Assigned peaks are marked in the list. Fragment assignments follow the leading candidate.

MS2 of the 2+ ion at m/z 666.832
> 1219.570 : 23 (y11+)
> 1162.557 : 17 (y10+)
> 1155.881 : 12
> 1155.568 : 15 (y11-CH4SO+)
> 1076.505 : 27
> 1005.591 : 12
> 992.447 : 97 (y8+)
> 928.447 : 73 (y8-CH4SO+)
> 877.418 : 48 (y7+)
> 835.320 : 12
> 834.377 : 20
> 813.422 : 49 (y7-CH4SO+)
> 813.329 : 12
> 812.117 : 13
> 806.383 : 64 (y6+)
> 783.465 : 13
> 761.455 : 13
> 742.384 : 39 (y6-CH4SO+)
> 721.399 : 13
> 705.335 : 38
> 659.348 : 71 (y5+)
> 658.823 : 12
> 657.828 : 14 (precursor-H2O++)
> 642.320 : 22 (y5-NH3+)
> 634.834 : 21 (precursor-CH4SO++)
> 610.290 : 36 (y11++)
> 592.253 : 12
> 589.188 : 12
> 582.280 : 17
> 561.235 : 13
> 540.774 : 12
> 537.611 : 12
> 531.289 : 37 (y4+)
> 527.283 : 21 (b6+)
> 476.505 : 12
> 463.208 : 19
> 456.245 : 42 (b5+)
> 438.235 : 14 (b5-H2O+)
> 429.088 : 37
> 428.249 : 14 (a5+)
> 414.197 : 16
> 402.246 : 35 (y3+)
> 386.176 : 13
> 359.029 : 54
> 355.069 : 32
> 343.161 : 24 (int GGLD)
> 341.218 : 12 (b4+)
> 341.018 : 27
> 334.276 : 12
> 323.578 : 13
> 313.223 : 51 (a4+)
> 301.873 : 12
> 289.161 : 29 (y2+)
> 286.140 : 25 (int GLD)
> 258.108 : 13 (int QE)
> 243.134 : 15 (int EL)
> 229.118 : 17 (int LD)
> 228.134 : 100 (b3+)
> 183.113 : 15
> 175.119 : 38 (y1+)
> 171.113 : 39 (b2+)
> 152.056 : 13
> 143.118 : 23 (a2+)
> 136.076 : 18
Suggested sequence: LGGLDAM(ox)QELNR
Estimated probability: 0.99
PTMs: oxidation on M7
Elemental formula: C54H93N17O20S
Monoisotopic mass: 1331.6503 Da
Explained intensity: 67%
Cleavages seen: 11 of 11
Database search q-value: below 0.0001
Species: Chlamydomonas reinhardtii

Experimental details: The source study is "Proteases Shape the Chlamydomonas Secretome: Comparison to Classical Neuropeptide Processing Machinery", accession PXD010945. The material is from Chlamydomonas reinhardtii. The sample: material: soluble secretome of mating gametes; extract: SDS-PAGE gel slice, tryptic digest. The digesting enzyme was trypsin. For these measurements the instrument was Orbitrap Fusion.